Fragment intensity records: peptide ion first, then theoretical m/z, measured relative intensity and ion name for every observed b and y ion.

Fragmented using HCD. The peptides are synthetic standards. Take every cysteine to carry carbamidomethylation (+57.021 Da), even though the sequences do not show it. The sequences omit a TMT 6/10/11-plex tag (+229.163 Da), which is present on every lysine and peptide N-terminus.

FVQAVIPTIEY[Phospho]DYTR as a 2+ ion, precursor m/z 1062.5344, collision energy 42
[175.119, 4299] [y1]
[276.167, 1200] [y2]
[377.239, 9999] [b1]
[439.230, 7499] [y3]
[476.307, 4899] [b2]
[554.257, 800] [y4]
[604.366, 7997] [b3]
[675.403, 8598] [b4]
[774.471, 5497] [b5]
[797.287, 900] [y5]
[887.555, 1700] [b6]
[1039.413, 500] [y7]
[1140.461, 400] [y8]
[1237.514, 2500] [y9]
[1350.598, 400] [y10]
[1520.703, 400] [y12]

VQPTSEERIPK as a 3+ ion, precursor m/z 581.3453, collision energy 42
[237.168, 1100] [y2 2+]
[293.710, 100] [y3 2+]
[329.239, 4199] [b1]
[371.760, 1800] [y4 2+]
[376.276, 3401] [y1]
[436.282, 3501] [y5 2+]
[457.297, 6000] [b2]
[473.328, 9999] [y2]
[544.319, 400] [y7 2+]
[578.812, 1899] [b8 2+]
[586.413, 1300] [y3]
[594.843, 200] [y8 2+]
[635.354, 300] [b9 2+]
[643.369, 2500] [y9 2+]
[655.398, 900] [b4]
[683.880, 200] [b10 2+]
[707.399, 1200] [y10 2+]
[742.430, 800] [b5]
[871.472, 1200] [b6]
[1000.515, 600] [b7]
[1087.631, 200] [y7]
[1188.679, 100] [y8]
[1269.700, 100] [b9]
[1285.731, 1100] [y9]
[1413.790, 200] [y10]

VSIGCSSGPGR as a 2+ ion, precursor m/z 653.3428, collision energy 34
[175.119, 2800] [y1]
[329.193, 1000] [y3]
[329.239, 7099] [b1]
[386.215, 900] [y4]
[416.271, 3501] [b2]
[473.247, 600] [y5]
[529.355, 2400] [b3]
[560.279, 1100] [y6]
[586.376, 1300] [b4]
[720.309, 400] [y7]
[746.407, 1800] [b5]
[777.331, 3501] [y8]
[833.439, 1300] [b6]
[890.415, 1400] [y9]
[920.471, 2099] [b7]
[977.447, 9999] [y10]
[1131.567, 1400] [b10]

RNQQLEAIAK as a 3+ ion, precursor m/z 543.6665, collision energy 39
[193.639, 244] [b1 2+]
[250.661, 975] [b2 2+]
[314.690, 1586] [b3 2+]
[376.276, 6098] [y1]
[378.719, 4267] [b4 2+]
[386.271, 488] [b1]
[435.261, 1950] [b5 2+]
[447.313, 9999] [y2]
[499.783, 9755] [b6 2+]
[535.301, 6342] [b7 2+]
[560.397, 3415] [y3]
[591.843, 1830] [b8 2+]
[627.362, 975] [b9 2+]
[628.373, 854] [b3]
[631.434, 4267] [y4]
[756.431, 854] [b4]
[760.477, 2195] [y5]
[873.561, 488] [y6]
[998.558, 732] [b6]
[1069.595, 975] [b7]
[1253.716, 366] [b9]

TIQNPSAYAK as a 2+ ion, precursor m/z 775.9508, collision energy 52
[331.218, 9999] [b1]
[376.276, 1899] [y1]
[444.302, 2800] [b2]
[447.313, 1300] [y2]
[572.361, 1700] [b3]
[610.376, 400] [y3]
[681.413, 200] [y4]
[686.403, 700] [b4]
[768.445, 100] [y5]

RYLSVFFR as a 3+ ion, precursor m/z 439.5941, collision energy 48
[175.119, 9999] [y1]
[193.639, 4399] [b1 2+]
[322.187, 3300] [y2]
[331.713, 700] [b3 2+]
[375.229, 3701] [b4 2+]
[386.271, 1300] [b1]
[424.763, 400] [b5 2+]
[469.256, 3899] [y3]
[549.335, 400] [b2]
[568.324, 1200] [y4]
[655.356, 2500] [y5]
[662.419, 700] [b3]
[749.451, 1300] [b4]
[768.440, 600] [y6]
[848.519, 200] [b5]
[931.504, 400] [y7]

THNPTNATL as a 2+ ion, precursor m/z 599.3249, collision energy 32
[132.102, 200] [y1]
[233.150, 1700] [y2]
[304.187, 100] [y3]
[331.218, 300] [b1]
[340.190, 700] [b4 2+]
[390.714, 2500] [b5 2+]
[418.230, 100] [y4]
[447.735, 6401] [b6 2+]
[468.277, 1899] [b2]
[483.254, 9999] [b7 2+]
[533.778, 1400] [b8 2+]
[582.320, 6498] [b3]
[616.330, 700] [y6]
[730.373, 100] [y7]
[780.420, 1100] [b5]
[894.463, 900] [b6]
[965.500, 800] [b7]